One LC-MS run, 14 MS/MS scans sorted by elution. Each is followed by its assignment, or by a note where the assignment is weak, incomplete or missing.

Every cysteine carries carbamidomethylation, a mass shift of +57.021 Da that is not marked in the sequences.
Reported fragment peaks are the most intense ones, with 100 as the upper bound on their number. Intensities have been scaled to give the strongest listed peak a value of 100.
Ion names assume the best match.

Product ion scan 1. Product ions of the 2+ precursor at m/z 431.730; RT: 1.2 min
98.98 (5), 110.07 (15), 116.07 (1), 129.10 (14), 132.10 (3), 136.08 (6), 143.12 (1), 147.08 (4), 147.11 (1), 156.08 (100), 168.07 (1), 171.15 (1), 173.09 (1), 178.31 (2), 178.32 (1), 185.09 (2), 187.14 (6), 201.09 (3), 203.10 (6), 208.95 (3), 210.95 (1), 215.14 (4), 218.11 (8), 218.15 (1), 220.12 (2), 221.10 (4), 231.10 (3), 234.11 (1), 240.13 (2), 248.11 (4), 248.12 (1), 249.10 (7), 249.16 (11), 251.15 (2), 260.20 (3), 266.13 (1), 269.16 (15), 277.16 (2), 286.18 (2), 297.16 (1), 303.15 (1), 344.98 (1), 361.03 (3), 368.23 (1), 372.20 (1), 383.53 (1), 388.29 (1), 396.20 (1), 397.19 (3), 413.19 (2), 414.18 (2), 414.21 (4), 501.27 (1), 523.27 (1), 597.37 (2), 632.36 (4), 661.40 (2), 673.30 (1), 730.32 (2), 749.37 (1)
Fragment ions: none made
Proposed sequence: not identified

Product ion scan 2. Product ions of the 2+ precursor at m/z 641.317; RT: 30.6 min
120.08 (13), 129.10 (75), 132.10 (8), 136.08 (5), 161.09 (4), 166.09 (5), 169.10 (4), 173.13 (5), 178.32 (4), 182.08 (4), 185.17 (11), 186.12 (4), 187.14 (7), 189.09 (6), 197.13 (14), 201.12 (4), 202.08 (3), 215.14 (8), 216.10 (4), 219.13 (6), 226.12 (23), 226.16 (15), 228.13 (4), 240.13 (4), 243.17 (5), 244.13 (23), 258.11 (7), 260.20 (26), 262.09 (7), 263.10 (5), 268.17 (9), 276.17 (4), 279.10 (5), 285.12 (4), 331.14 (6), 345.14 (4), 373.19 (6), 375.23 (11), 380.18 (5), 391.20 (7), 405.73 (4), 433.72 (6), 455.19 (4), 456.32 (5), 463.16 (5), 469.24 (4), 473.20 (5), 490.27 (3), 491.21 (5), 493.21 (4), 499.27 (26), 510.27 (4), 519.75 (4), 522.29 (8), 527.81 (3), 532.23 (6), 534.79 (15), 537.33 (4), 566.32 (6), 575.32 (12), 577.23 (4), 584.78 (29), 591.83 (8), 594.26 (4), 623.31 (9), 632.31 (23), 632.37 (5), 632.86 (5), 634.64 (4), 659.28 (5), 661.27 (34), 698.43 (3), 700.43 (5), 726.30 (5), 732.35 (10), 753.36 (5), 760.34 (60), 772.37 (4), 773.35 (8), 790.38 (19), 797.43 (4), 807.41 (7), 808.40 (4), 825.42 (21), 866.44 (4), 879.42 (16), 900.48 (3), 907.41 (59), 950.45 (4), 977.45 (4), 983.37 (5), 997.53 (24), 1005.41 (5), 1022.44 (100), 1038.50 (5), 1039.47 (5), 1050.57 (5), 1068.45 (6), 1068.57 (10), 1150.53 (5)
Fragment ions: 132.10 = y1; 260.20 = y2; 375.23 = y3; 522.29 = y4; 1038.50 = y8; 519.75 = y8 2+; 532.23 = b4; 661.27 = b5; 331.14 = b5 2+; 760.34 = b6; 907.41 = b7; 1022.44 = b8; 1150.53 = b9; 243.17 = y2-NH3; 1005.41 = b8-NH3; 732.35 = a6; 879.42 = a7; 632.31 = parent-H2O 2+; 391.20 = int FDK; 490.27 = int VFDK; 491.21 = int EVFD; 120.08 = Imm-F
Proposed sequence: RSCQEVFDKL, probability 98%

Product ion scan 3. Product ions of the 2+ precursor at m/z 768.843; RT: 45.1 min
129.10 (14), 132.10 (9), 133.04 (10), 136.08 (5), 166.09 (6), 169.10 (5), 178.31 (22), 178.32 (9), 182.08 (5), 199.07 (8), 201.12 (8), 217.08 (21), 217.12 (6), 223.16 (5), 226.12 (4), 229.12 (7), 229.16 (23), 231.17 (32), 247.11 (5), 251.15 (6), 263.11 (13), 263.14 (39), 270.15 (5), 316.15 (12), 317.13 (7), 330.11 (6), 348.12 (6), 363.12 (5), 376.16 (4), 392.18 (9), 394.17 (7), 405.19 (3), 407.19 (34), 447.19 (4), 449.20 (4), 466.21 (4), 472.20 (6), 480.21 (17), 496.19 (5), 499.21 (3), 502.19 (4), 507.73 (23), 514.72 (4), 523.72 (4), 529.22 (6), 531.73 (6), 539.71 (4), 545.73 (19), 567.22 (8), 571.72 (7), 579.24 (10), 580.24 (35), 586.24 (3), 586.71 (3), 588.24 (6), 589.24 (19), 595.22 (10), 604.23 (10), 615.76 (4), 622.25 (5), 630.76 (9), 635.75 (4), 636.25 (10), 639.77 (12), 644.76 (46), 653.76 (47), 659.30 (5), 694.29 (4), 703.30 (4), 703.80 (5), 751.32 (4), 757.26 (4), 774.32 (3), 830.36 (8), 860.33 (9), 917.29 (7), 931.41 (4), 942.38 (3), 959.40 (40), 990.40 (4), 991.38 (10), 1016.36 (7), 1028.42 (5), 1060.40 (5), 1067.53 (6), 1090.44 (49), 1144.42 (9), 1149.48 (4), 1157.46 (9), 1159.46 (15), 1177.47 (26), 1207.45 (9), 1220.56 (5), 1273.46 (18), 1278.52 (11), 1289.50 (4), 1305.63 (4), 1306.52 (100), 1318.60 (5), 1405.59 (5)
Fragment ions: 132.10 = y1; 231.17 = y2; 1220.56 = y11; 317.13 = b3; 659.30 = b6; 830.36 = b8; 959.40 = b9; 480.21 = b9 2+; 1090.44 = b10; 545.73 = b10 2+; 1177.47 = b11; 589.24 = b11 2+; 1306.52 = b12; 653.76 = b12 2+; 1405.59 = b13; 703.30 = b13 2+; 942.38 = b9-NH3; 1159.46 = b11-H2O; 580.24 = b11-H2O 2+; 1289.50 = b12-NH3; 644.76 = b12-H2O 2+; 694.29 = b13-H2O 2+; 129.10 = a2; 931.41 = a9; 1149.48 = a11; 1278.52 = a12; 199.07 = int SE-H2O; 201.12 = int EV-CO; 217.08 = int SE; 229.12 = int EV; 316.15 = int SEV; 330.11 = int EMS-H2O; 348.12 = int EMS; 447.19 = int MSEV; 133.04 = Imm-C(cam); 703.80 = b13 2+ iso1
Proposed sequence: VGCGERGNEMSEVL, probability 98%

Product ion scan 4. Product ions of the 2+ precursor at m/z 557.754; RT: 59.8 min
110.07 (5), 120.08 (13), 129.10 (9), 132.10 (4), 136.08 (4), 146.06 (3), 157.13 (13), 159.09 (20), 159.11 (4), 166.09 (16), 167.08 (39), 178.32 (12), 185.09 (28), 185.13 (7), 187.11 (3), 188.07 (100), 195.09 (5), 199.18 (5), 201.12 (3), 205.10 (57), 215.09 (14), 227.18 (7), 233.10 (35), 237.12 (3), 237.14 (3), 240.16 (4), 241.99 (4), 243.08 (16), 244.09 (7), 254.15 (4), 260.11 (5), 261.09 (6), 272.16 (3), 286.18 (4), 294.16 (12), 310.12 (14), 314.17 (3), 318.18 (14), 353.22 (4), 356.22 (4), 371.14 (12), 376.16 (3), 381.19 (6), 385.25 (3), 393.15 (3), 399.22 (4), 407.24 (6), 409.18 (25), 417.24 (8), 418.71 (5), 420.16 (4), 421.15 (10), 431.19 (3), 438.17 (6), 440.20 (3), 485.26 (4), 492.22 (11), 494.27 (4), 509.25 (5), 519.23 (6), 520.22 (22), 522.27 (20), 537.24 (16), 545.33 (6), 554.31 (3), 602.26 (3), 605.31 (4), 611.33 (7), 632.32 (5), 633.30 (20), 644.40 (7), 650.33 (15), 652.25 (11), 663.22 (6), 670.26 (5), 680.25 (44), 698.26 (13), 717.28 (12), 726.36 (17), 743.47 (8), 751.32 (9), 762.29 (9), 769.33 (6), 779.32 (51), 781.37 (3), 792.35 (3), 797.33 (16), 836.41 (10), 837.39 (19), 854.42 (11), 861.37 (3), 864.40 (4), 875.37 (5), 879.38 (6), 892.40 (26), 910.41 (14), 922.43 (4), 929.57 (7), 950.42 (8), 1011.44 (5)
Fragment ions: 205.10 = y1; 318.18 = y2; 554.31 = y4; 611.33 = y5; 726.36 = y6; 854.42 = y7; 261.09 = b2; 698.26 = b6; 797.33 = b7; 910.41 = b8; 836.41 = y7-H2O; 837.39 = y7-NH3; 418.71 = y7-H2O 2+; 243.08 = b2-H2O; 371.14 = b3-H2O; 680.25 = b6-H2O; 779.32 = b7-H2O; 892.40 = b8-H2O; 233.10 = a2; 670.26 = a6; 769.33 = a7; 294.16 = int GHV; 310.12 = int DGH; 407.24 = int GHVL; 409.18 = int DGHV; 438.17 = int QDGH; 110.07 = Imm-H; 159.09 = Imm-W
Proposed sequence: EMQDGHVLW, probability 98%

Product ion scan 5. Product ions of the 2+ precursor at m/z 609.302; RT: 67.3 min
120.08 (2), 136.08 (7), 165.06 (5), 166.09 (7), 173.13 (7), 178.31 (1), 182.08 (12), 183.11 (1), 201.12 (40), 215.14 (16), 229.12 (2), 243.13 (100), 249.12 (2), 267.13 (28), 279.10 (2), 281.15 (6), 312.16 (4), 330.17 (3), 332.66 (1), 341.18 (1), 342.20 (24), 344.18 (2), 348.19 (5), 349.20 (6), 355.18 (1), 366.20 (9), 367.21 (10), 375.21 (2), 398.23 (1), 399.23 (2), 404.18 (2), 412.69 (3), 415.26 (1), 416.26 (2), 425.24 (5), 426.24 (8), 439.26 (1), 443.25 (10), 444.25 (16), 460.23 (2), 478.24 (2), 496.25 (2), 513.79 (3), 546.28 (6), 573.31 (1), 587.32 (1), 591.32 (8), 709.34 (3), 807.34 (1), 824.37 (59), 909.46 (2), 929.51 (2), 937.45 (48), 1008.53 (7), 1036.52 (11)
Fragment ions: 182.08 = y1; 281.15 = y2; 375.21 = b3; 546.28 = b5; 709.34 = b6; 355.18 = b6 2+; 824.37 = b7; 412.69 = b7 2+; 937.45 = b8; 1036.52 = b9; 807.34 = b7-NH3; 404.18 = b7-NH3 2+; 460.23 = b8-H2O 2+; 909.46 = a8; 1008.53 = a9; 120.08 = Imm-F; 136.08 = Imm-Y
Proposed sequence: RFAGNYDLVY, probability 98%

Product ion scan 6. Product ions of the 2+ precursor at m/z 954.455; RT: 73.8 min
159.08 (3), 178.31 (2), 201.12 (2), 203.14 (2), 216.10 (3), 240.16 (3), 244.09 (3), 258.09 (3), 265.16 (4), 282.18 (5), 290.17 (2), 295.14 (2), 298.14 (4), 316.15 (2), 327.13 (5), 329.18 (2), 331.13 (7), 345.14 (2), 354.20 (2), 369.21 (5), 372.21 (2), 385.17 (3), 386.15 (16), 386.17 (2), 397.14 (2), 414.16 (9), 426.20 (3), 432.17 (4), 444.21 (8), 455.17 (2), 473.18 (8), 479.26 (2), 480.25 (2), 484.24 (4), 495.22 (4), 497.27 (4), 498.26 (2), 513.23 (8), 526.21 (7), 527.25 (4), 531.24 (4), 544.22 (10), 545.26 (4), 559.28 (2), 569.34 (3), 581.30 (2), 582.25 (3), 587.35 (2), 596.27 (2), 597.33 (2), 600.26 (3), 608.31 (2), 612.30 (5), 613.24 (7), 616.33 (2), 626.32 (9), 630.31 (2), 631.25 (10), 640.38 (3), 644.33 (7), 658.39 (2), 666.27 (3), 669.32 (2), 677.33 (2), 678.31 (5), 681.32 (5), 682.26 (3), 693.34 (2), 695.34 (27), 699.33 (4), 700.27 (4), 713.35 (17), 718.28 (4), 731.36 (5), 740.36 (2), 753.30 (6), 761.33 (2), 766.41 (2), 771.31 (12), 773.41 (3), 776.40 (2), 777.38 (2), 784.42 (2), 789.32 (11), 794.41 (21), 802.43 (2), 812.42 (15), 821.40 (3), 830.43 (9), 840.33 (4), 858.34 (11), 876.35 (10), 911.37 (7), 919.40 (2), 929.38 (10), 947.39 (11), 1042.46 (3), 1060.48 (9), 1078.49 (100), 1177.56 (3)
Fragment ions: 203.14 = y2; 290.17 = y3; 693.34 = y8; 821.40 = y9; 1078.49 = y11; 1177.56 = y12; 201.12 = b2; 329.18 = b3; 444.21 = b4; 545.26 = b5; 644.33 = b6; 731.36 = b7; 830.43 = b8; 1060.48 = y11-H2O; 426.20 = b4-H2O; 527.25 = b5-H2O; 626.32 = b6-H2O; 713.35 = b7-H2O; 812.42 = b8-H2O; 616.33 = a6; 802.43 = a8; 298.14 = int DTV-H2O; 316.15 = int DTV; 327.13 = int QDT-H2O; 331.13 = int SQD; 345.14 = int QDT; 386.15 = int PCQ; 432.17 = int SQDT; 473.18 = int PCQS; 544.22 = int PCQSA; 631.25 = int PCQSAS
Proposed sequence: LSQDTVSVPCQSASSASAL, probability 99%

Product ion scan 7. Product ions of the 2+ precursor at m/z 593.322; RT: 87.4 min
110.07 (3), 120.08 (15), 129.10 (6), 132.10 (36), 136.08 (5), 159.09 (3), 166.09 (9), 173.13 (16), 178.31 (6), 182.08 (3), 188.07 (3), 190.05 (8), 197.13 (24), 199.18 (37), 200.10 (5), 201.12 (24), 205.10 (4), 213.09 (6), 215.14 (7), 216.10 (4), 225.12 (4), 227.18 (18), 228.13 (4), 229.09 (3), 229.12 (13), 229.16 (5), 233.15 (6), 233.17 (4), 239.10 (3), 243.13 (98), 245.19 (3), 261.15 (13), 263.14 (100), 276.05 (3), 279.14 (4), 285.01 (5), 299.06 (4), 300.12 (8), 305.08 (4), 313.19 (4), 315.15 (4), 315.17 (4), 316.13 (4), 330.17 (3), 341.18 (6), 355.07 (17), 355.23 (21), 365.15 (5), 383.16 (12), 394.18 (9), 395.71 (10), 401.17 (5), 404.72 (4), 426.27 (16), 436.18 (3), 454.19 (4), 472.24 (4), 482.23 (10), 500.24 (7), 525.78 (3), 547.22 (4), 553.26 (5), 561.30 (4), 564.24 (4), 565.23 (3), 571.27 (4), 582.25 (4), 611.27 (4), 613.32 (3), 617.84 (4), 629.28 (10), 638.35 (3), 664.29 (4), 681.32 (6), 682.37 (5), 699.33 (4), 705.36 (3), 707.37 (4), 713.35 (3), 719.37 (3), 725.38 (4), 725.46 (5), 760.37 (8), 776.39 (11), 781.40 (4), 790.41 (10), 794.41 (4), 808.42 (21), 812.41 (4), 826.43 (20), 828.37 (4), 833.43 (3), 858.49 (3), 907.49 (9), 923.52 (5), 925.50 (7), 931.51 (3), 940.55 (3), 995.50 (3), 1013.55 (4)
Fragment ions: 132.10 = y1; 261.15 = y2; 760.37 = y7; 227.18 = b2; 355.23 = b3; 426.27 = b4; 638.35 = b6; 725.38 = b7; 826.43 = b8; 925.50 = b9; 243.13 = y2-H2O; 707.37 = b7-H2O; 808.42 = b8-H2O; 907.49 = b9-H2O; 199.18 = a2; 300.12 = int PDS; 313.19 = int IQA; 330.17 = int TVE; 401.17 = int PDST; 500.24 = int PDSTV; 629.28 = int PDSTVE
Proposed sequence: LIQAPDSTVEL, probability 99%

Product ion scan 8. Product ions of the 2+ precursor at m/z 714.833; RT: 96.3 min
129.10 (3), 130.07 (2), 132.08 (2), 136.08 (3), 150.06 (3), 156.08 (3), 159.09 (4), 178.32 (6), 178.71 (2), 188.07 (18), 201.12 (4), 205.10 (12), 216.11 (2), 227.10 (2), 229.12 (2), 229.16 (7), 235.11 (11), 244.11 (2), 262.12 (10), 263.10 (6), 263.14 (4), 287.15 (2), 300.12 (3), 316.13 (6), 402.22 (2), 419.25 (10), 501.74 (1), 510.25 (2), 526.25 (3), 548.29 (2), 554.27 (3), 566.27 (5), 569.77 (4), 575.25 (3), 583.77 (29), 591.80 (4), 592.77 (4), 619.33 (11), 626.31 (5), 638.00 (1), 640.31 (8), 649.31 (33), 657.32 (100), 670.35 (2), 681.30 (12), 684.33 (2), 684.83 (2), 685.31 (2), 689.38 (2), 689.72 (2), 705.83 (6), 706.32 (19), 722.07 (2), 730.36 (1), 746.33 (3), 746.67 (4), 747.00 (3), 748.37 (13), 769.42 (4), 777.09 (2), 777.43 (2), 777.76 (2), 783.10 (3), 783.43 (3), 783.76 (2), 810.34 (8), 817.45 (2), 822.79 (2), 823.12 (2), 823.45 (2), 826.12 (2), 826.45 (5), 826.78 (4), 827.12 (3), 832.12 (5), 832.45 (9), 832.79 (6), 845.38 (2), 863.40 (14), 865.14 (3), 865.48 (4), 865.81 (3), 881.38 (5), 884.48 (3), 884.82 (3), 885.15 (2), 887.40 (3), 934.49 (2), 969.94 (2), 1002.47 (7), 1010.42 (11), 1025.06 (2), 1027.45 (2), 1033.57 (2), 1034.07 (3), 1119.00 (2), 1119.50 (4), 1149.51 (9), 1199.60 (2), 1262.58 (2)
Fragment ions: 150.06 = y1; 263.14 = y2; 419.25 = y3; 548.29 = y4; 619.33 = y5; 748.37 = y6; 863.40 = y7; 510.25 = y8 2+; 657.32 = y10 2+; 263.10 = b2; 566.27 = b4; 681.30 = b5; 810.34 = b6; 881.38 = b7; 1010.42 = b8; 583.77 = b9 2+; 640.31 = b10 2+; 402.22 = y3-NH3; 730.36 = y6-H2O; 845.38 = y7-H2O; 1002.47 = y8-NH3; 501.74 = y8-NH3 2+; 1149.51 = b9-NH3; 575.25 = b9-NH3 2+; 1262.58 = b10-NH3; 235.11 = a2; 705.83 = parent-H2O 2+; 706.32 = parent-NH3 2+
Proposed sequence: DFFRDEAERIM, probability 90%

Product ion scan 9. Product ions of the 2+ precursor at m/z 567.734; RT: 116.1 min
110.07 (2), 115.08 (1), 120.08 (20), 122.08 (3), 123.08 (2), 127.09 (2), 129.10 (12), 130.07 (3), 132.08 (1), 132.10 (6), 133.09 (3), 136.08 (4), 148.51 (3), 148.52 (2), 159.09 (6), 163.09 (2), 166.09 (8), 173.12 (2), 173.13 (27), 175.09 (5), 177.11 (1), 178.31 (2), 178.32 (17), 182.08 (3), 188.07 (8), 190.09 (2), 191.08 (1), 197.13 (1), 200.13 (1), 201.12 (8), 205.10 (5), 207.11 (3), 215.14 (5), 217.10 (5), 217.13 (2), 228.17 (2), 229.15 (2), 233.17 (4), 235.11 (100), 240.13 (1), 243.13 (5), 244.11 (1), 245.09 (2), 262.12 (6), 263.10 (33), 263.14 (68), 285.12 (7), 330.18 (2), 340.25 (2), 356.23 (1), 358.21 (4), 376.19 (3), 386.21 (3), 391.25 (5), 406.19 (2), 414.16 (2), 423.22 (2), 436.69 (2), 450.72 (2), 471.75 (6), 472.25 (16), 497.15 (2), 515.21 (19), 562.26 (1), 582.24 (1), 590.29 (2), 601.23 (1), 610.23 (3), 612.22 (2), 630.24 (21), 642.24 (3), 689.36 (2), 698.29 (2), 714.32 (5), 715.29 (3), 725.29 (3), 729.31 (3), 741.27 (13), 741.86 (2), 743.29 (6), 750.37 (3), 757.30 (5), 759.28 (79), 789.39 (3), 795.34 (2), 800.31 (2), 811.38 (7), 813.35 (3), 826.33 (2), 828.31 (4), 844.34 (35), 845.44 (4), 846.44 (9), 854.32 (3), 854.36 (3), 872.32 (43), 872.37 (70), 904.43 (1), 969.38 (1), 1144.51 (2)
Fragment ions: none made
Proposed sequence: no confident match

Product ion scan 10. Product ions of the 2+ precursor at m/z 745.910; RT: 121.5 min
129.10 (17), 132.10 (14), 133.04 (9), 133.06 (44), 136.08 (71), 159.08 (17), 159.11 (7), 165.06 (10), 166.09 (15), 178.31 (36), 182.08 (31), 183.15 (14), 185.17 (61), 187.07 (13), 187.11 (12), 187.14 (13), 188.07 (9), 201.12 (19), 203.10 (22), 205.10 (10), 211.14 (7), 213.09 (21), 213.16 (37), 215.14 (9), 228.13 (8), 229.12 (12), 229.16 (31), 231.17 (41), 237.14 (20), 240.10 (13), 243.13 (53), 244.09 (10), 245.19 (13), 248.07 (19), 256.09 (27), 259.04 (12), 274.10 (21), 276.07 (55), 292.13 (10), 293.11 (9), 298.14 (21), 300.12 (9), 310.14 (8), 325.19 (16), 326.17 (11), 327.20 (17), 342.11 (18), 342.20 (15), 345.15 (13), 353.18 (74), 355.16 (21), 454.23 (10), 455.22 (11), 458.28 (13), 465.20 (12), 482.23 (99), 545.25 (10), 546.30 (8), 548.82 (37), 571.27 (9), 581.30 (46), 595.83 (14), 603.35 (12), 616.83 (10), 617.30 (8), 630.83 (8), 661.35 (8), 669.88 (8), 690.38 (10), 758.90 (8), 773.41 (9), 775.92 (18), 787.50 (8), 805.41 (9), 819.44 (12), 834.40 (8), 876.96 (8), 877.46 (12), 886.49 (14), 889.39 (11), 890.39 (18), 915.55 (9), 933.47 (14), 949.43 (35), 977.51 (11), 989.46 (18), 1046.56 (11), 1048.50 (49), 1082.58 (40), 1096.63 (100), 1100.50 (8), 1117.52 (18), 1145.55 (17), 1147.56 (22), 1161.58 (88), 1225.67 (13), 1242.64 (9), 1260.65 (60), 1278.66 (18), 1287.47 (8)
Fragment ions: 132.10 = y1; 231.17 = y2; 1278.66 = y11; 213.16 = b2; 327.20 = b3; 571.27 = b5; 933.47 = b8; 1046.56 = b9; 1161.58 = b10; 581.30 = b10 2+; 1260.65 = b11; 630.83 = b11 2+; 1242.64 = b11-H2O; 185.17 = a2
Proposed sequence: LVNEDSKFLDVVL, probability 99%

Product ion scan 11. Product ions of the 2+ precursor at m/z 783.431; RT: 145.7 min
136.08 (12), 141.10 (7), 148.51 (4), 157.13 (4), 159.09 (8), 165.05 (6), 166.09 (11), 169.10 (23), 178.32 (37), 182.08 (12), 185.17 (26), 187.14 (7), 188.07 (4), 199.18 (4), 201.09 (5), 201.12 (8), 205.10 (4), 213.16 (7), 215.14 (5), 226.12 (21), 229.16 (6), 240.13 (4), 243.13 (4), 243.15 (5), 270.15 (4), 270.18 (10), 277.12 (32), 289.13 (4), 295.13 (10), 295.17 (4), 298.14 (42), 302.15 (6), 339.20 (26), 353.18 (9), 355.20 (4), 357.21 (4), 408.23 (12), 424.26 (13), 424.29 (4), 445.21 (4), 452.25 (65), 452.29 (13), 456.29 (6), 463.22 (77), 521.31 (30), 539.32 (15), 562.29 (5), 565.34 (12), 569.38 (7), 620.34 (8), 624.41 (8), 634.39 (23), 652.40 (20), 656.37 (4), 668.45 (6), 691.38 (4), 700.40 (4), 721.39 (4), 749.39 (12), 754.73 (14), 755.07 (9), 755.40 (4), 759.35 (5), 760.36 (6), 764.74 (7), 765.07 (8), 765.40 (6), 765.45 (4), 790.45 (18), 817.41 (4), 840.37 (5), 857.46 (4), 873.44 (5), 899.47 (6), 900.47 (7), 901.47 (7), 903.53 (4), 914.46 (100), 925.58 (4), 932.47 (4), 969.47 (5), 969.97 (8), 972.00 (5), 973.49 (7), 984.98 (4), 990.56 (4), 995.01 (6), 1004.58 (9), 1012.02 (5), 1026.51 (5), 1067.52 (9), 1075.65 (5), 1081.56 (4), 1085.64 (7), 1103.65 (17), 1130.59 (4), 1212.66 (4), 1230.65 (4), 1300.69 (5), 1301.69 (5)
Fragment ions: 166.09 = y1; 295.13 = y2; 463.22 = y4; 562.29 = y5; 817.41 = y8; 914.46 = y9; 201.12 = b2; 539.32 = b5; 652.40 = b6; 1004.58 = b10; 1103.65 = b11; 277.12 = y2-H2O; 445.21 = y4-H2O; 521.31 = b5-H2O; 634.39 = b6-H2O; 1085.64 = b11-H2O; 624.41 = a6; 1075.65 = a11; 298.14 = int PAE; 339.20 = int LPQ; 353.18 = int PPSA; 355.20 = int PSAV; 452.25 = int PPSAV; 452.29 = int LPQL; 620.34 = int PQLPPS
Proposed sequence: ISLPQLPPSAVPAEF, probability 98%

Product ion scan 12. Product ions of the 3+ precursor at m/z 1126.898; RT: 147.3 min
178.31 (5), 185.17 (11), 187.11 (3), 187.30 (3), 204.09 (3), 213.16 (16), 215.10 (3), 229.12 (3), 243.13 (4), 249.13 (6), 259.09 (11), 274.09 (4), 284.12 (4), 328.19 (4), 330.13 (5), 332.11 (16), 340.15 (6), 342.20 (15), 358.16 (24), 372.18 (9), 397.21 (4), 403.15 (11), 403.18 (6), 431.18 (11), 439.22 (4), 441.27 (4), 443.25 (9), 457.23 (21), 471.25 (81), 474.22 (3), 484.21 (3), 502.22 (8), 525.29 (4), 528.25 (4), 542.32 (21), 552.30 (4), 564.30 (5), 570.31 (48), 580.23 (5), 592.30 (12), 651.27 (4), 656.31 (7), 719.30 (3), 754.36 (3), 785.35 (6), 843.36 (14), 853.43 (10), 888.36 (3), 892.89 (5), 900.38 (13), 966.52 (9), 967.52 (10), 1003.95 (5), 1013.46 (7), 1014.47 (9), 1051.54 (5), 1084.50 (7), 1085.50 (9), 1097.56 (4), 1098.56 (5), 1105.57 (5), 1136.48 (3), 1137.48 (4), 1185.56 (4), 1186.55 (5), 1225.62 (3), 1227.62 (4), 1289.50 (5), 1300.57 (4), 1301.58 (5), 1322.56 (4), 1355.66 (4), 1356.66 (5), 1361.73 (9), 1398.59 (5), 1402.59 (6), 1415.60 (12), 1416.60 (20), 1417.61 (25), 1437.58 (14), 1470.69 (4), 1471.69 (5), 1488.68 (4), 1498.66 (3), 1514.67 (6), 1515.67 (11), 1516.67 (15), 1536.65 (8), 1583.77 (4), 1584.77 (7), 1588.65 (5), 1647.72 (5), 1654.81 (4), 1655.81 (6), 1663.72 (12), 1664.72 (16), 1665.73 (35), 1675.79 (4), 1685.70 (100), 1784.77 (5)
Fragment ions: none made
Proposed sequence: unassigned

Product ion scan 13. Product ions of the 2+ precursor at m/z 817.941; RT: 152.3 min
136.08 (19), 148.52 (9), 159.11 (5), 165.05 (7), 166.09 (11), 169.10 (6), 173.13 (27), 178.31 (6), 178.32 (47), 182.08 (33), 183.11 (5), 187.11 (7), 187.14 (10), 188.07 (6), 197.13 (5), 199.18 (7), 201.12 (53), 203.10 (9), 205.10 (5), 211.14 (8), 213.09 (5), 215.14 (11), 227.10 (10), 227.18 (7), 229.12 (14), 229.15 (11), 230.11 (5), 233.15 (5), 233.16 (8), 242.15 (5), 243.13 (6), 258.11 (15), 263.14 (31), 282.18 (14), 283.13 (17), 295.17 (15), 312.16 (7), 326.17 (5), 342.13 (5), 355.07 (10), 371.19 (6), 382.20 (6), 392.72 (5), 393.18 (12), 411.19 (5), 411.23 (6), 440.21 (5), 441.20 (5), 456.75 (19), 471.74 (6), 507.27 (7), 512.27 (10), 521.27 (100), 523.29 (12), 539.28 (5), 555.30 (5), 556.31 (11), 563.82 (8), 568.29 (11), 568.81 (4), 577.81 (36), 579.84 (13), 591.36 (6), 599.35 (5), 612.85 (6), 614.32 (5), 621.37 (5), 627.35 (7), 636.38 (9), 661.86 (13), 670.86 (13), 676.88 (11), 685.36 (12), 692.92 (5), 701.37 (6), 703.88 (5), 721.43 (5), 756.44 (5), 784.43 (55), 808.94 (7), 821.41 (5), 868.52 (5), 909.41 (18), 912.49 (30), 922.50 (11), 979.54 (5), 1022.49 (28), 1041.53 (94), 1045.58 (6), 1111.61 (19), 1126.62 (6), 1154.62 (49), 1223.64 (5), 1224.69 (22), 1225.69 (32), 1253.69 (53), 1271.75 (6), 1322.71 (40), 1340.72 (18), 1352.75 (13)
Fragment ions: 182.08 = y1; 295.17 = y2; 382.20 = y3; 703.88 = y12 2+; 229.12 = b2; 614.32 = b5; 685.36 = b6; 784.43 = b7; 392.72 = b7 2+; 912.49 = b8; 456.75 = b8 2+; 1041.53 = b9; 521.27 = b9 2+; 1154.62 = b10; 577.81 = b10 2+; 1253.69 = b11; 627.35 = b11 2+; 1340.72 = b12; 670.86 = b12 2+; 312.16 = b3-H2O; 512.27 = b9-H2O 2+; 568.81 = b10-H2O 2+; 1322.71 = b12-H2O; 661.86 = b12-H2O 2+; 201.12 = a2; 756.44 = a7; 1126.62 = a10; 1225.69 = a11; 808.94 = parent-H2O 2+; 159.11 = int VS-CO; 169.10 = int VS-H2O; 187.11 = int VS; 187.14 = int LT-CO; 197.13 = int LT-H2O; 215.14 = int LT; 230.11 = int QE-CO; 243.13 = int EL; 258.11 = int QE; 371.19 = int QEL; 136.08 = Imm-Y
Proposed sequence: DLTRQAVQELVSLY, probability 99%

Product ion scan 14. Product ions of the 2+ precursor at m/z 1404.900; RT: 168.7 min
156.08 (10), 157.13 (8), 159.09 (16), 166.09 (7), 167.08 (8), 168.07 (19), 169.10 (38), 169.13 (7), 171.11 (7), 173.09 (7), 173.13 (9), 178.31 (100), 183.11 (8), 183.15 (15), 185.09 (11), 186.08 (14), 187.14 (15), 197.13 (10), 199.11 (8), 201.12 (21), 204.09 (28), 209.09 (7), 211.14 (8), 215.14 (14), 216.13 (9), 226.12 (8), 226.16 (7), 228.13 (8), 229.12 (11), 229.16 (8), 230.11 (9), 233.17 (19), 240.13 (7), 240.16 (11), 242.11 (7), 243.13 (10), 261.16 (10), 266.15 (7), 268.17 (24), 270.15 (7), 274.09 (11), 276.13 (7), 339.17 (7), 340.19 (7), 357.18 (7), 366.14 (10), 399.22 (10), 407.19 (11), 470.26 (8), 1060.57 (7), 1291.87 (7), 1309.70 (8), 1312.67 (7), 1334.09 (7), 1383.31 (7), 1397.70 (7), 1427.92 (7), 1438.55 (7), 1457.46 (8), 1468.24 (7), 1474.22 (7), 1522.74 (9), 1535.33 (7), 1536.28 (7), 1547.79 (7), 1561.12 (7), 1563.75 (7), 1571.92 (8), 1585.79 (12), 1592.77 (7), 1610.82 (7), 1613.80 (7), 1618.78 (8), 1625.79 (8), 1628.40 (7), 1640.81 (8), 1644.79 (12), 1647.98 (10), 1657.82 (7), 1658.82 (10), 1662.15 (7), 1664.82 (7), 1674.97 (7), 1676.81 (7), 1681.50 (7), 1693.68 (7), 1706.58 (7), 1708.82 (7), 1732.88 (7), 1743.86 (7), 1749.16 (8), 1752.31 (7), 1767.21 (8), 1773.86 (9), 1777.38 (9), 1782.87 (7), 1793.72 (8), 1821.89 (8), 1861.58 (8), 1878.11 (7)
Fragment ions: none made
Proposed sequence: no confident match

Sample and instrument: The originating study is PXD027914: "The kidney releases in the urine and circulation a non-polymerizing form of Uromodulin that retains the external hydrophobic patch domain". Sample species: Homo sapiens. The sample: method: Orbitrap Fusion Lumos, chymotrypsin digest, EThcD. Proteolysis was carried out with chymotrypsin. Dissociation method: HCD.